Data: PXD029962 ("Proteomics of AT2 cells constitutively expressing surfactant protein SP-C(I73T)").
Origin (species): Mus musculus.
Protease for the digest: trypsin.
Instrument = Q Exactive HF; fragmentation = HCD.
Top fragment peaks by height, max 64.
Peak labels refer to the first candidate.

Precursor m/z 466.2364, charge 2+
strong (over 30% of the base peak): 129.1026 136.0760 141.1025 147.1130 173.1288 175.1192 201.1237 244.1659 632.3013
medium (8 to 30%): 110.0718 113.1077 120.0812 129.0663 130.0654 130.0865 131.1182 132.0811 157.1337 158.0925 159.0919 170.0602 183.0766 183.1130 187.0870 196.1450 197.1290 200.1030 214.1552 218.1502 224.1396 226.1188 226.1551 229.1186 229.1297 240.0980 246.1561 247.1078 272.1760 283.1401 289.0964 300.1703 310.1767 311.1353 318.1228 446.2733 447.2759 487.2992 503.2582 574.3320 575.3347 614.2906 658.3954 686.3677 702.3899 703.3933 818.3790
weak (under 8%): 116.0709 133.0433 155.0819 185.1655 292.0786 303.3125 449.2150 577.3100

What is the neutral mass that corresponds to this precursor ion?
By the relation M = (m/z − 1.00728) × 2, M is 930.458 Da.

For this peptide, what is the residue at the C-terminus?
It is arginine (R).

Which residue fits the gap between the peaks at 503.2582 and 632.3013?
That is a gap of 129.0431, so it matches glutamate (E) (residue mass 129.0426).

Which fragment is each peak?
ion	m/z
y1+	175.1192
y4+	503.2582
y5+	632.3013
y6+	818.3790
b2+	300.1703
y1-NH3+	158.0925
y5-H2O+	614.2906
a2+	272.1760
W immonium	159.0919

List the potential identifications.
1. LWEAQER (highly likely)